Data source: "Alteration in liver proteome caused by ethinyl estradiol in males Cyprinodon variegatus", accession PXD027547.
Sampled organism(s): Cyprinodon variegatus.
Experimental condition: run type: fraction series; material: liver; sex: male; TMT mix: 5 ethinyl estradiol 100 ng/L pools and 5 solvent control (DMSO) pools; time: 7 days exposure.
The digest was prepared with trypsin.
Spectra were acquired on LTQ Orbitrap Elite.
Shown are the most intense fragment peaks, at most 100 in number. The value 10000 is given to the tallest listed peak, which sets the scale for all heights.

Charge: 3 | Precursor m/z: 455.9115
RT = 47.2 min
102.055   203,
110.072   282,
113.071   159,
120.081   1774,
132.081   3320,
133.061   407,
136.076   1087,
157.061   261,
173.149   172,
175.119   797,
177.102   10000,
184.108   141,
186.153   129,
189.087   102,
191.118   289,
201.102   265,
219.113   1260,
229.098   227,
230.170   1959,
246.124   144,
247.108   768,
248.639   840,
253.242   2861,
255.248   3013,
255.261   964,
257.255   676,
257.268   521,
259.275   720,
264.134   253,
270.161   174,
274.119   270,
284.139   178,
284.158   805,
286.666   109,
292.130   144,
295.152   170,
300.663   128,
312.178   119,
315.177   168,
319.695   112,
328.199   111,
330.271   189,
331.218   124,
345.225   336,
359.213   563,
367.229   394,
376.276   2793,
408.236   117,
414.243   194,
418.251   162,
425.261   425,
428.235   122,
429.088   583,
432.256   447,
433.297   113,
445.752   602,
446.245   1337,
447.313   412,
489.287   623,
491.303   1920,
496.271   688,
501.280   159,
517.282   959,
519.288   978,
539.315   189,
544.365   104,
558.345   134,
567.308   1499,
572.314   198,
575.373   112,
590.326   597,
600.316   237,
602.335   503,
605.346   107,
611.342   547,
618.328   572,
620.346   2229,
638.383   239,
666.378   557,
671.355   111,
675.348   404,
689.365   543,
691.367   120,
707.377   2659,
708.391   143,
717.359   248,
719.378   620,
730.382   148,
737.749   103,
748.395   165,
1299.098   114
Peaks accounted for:
- 102.055: imm. E
- 175.119: y1
- 230.170: whole tag
- 328.199: y3-NH3
- 331.218: a1
- 345.225: y3
- 359.213: b1
- 414.243: y4-H2O
- 418.251: a2
- 428.235: b2-H2O
- 432.256: y4
- 446.245: b2
- 489.287: a3
- 501.280: y5-H2O
- 517.282: b3
- 519.288: y5
- 572.314: y6-H2O
- 590.326: y6
- 600.316: b4-H2O
- 618.328: b4
- 675.348: b5
- 691.367: y7
- 730.382: y8-H2O
- 748.395: y8
Best match: [TMT6plex]-ESATGTASSGIR
Match probability: 0.90
Modified residues: a TMT 6/10/11-plex tag on the N-terminus
Chemical formula: C52[13C]4H97N16[15N]O22
Theoretical neutral mass: 1364.7099 Da
Order not shown by the fragments: G10-I11